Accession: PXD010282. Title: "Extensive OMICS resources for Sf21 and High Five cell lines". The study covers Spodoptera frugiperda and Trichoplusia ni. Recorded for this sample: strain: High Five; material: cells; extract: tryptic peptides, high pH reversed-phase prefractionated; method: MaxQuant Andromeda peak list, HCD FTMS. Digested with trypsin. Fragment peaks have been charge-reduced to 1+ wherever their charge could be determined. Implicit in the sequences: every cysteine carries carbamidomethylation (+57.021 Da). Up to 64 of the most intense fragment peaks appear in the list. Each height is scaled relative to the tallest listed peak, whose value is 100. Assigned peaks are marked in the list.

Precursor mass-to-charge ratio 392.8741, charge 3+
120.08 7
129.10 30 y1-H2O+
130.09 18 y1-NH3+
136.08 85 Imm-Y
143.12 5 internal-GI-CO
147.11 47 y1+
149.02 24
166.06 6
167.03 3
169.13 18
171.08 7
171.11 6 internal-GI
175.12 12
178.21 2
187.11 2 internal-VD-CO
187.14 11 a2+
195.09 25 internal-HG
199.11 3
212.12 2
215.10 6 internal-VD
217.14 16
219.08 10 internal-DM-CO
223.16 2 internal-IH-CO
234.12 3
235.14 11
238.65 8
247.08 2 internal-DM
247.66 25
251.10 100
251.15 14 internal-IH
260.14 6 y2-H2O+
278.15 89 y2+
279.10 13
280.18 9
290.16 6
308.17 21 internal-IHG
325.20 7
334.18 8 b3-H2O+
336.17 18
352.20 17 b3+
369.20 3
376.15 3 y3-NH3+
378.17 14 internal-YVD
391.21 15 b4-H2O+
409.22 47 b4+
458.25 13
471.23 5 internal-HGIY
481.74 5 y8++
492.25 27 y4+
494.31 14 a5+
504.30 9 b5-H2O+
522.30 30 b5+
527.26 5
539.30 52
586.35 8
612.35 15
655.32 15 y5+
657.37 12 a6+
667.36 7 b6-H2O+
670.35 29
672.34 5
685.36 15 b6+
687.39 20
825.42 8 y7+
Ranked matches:
- TIHGIYVDMK (99%)
Mods: none
Elemental formula: C53H85N13O15S
Theoretical neutral mass: 1175.6009 Da
Intensity explained: 58%
Bonds covered: 7 of 9
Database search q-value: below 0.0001
Stretches of unproven order: T1-I2, V7-D8